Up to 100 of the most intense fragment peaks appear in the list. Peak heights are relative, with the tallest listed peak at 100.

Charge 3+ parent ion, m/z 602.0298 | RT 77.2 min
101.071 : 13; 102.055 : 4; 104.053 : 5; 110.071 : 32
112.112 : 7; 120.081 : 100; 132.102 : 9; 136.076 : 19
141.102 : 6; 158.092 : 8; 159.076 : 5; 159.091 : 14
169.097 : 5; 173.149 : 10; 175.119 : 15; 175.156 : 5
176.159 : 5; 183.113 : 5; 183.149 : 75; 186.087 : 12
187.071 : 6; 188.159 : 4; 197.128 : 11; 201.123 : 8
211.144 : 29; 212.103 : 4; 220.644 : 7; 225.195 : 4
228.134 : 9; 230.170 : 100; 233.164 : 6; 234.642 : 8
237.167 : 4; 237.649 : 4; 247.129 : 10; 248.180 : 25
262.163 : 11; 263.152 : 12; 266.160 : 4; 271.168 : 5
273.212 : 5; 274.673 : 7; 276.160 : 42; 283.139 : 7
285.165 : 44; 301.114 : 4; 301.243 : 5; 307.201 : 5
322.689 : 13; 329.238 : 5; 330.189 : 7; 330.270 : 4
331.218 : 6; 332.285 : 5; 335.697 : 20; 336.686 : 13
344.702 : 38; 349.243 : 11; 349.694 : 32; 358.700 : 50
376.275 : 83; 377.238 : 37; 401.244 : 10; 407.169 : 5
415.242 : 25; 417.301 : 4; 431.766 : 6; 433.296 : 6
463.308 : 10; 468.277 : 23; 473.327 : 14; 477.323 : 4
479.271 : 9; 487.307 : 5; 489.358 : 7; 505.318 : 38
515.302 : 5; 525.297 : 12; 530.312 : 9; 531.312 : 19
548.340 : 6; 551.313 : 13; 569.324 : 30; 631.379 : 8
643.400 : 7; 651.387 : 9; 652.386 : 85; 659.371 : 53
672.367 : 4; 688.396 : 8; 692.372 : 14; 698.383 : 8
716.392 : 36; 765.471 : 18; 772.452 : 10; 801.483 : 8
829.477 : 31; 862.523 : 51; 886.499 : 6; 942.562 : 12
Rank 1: (+229.16)-THTFLLPIFEK(+229.16)
Probability: 0.99
Formula: C82[13C]8H140N16[15N]2O20; Calculated monoisotopic mass: 1803.0700 Da; Mass error: -1.4 ppm; Share of listed intensity explained: 59%; Measured neutral mass: 1803.068 Da
Peak identities: 376.275 y1; 505.318 y2; 652.386 y3; 765.471 y4; 862.523 y5; 431.766 y5(2+); 331.218 b1; 468.277 b2; 234.642 b2(2+); 569.324 b3; 285.165 b3(2+); 716.392 b4; 358.700 b4(2+); 829.477 b5; 415.242 b5(2+); 942.562 b6; 487.307 y2-H2O; 551.313 b3-H2O; 276.160 b3-H2O(2+); 698.383 b4-H2O; 349.694 b4-H2O(2+); 688.396 a4; 801.483 a5; 183.149 LP-CO internal; 211.144 LP internal; 102.055 immonium E; 110.071 immonium H; 120.081 immonium F; 230.170 whole tag

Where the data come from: Cleavage enzyme: trypsin. Fragment spectra were generated by HCD and measured on Q Exactive.